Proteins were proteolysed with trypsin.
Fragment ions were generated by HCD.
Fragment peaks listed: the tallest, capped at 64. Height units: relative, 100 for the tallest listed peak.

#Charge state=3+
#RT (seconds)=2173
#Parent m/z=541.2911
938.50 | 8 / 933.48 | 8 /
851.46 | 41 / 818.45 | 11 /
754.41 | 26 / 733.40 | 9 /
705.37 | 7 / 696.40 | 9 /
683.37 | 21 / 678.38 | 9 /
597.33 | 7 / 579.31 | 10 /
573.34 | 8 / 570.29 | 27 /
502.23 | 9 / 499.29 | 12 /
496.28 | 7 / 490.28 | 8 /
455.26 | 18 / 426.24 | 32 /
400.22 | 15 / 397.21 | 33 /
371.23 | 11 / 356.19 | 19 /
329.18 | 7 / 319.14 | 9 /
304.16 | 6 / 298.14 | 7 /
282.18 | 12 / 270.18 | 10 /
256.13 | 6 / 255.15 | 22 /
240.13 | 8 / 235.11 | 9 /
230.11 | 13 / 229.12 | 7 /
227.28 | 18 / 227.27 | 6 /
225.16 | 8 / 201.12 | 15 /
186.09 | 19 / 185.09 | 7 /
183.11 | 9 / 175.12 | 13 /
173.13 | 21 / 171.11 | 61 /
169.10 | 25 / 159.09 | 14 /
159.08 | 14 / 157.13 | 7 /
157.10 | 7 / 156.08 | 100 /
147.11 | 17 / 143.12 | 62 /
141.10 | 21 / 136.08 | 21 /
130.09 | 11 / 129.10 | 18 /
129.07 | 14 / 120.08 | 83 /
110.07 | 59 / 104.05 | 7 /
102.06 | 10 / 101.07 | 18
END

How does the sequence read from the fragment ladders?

For precursor m/z 541.2911 and charge 3+: neutral mass 1620.851 Da.

Reading the y ions from the C-terminus, with water plus a proton (19.018) as the start:
y1 156.08: +137.06 = H
y2 255.15: +99.07 = V
y3 356.19: +101.04 = T
y4 455.26: +99.07 = V
y5 570.29: +115.03 = D
y6 683.37: +113.08 = L/I
y7 754.41: +71.04 = A
y8 851.46: +97.05 = P
y9 938.50: +87.04 = S
MH+ minus the last y ion: 683.36 = a stretch that the mass alone does not identify

Series: b; read from: N-terminus; start: a proton (1.007):
b2 171.11: +170.10 = a gap consistent with A + V, or G + L/I
b3 270.18: +99.07 = V
b4 371.23: +101.05 = T
b ion 499.29: +128.06 = a gap consistent with Q, or A + G

The complement of y 938.50 lies 185.08 from b 499.29: a gap consistent with A + N, or G + Q

What the steps support is {170.10}VT{128.06}{185.08}SPALDVTVH; they leave the rest open. L stands for leucine or isoleucine, which have the same mass.

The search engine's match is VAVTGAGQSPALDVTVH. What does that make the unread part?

The gap of 170.10 is VA, calculated 170.106.
The gap of 128.06 is GA, calculated 128.059.
The gap of 185.08 is GQ, calculated 185.080.
The whole peptide comes to 1620.847 Da, against 1620.851 measured.

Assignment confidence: 0.99
What each peak is:
| m/z | ion |
|---|---|
| 156.08 | y1 |
| 255.15 | y2 |
| 356.19 | y3 |
| 455.26 | y4 |
| 570.29 | y5 |
| 683.37 | y6 |
| 754.41 | y7 |
| 851.46 | y8 |
| 426.24 | y8++ |
| 938.50 | y9 |
| 171.11 | b2 |
| 270.18 | b3 |
| 371.23 | b4 |
| 499.29 | b6 |
| 143.12 | a2 |
| 129.07 | int(GA) |
| 141.10 | int(PA-CO) |
| 157.10 | int(SP-CO) |
| 159.08 | int(TG) |
| 169.10 | int(PA) |
| 173.13 | int(VT-CO) |
| 183.11 | int(VT-H2O) |
| 185.09 | int(SP) |
| 186.09 | int(GQ) |
| 201.12 | int(VT) |
| 229.12 | int(LD) |
| 230.11 | int(TGA) |
| 256.13 | int(SPA) |
| 282.18 | int(PAL) |
| 329.18 | int(AVTG) |
| 397.21 | int(PALD) |
| 496.28 | int(PALDV) |
| 597.33 | int(PALDVT) |
| 101.07 | imm Q |
| 110.07 | imm H |